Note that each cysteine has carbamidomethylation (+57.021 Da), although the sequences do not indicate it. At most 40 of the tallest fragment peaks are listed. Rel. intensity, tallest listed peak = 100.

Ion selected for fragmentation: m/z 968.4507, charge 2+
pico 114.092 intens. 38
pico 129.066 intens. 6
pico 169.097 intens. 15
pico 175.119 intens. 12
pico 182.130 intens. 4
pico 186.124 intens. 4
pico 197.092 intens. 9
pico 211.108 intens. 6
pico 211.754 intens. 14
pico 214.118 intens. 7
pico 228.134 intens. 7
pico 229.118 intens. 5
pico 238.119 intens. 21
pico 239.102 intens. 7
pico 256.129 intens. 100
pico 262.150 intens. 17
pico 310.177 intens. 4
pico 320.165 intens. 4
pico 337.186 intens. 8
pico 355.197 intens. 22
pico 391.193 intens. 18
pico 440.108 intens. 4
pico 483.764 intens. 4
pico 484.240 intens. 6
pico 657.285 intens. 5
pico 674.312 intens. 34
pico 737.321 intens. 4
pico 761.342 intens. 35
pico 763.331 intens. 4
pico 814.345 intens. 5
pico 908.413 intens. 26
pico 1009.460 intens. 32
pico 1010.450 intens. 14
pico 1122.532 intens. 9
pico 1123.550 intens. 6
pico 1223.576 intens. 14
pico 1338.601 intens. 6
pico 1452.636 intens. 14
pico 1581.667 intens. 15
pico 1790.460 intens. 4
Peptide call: (+42.01)-VNVENDTLTFSPADESR - likely, 80%
Fragment ions:
m/z 114.092: a1
m/z 169.097: internal PA
m/z 175.119: y1
m/z 186.124: internal NV-CO
m/z 211.108: internal VE-H2O
m/z 214.118: internal NV
m/z 228.134: a2
m/z 229.118: internal VE
m/z 238.119: b2-H2O
m/z 239.102: b2-NH3
m/z 256.129: b2
m/z 262.150: y2
m/z 337.186: b3-H2O
m/z 355.197: b3
m/z 391.193: y3
m/z 484.240: b4
m/z 657.285: y6-NH3
m/z 674.312: y6
m/z 761.342: y7
m/z 814.345: b7
m/z 908.413: y8
m/z 1009.460: y9
m/z 1122.532: y10
m/z 1223.576: y11
m/z 1338.601: y12
m/z 1452.636: y13

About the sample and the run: Organism: Cupriavidus necator H16. Conditions of this sample: strain: Re2058/pCB113 (derived from H16); material: promoter pull-down eluate from crude protein extract; medium: mineral salts medium with canola oil and urea; treatment: promoter DNA pull-down. Peptides were produced with trypsin as the protease. What were the spectra measured on? Q Exactive HF. Peaks come from MaxQuant's processed lists, in which most multiply charged fragments are given as 1+.